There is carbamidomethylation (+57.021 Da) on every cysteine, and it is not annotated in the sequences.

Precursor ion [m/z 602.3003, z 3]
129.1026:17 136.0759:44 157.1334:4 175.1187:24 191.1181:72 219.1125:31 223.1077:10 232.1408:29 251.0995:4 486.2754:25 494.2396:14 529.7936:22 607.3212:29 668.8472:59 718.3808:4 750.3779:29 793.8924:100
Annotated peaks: Y immonium at 136.0759, y1 at 175.1187, a2 at 191.1181, b2 at 219.1125, y8^2+ at 486.2754, y9^2+ at 529.7936, y11^2+ at 668.8472, y12^2+ at 750.3779, y13^2+ at 793.8924
Candidate sequences:
1) AFSYMFSPGFEPLRR (prob. 90%)
Molecular formula: C85H121N21O21S
Error: +1.3 ppm
Backbone bonds with an ion: 6 of 14
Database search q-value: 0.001
Order not shown by the fragments: A1-F2, M5-F6, P8-R14

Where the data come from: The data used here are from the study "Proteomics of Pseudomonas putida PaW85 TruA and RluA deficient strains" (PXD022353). The biological source of the sample is Pseudomonas putida KT2440. Sample conditions: strain: PaW85 (KT2440 isogenic); material: whole cells; genotype: truA deletion; medium: M9 glucose + casamino acids; time: mid-log phase. Digested with trypsin. MS/MS acquired on LTQ Orbitrap XL.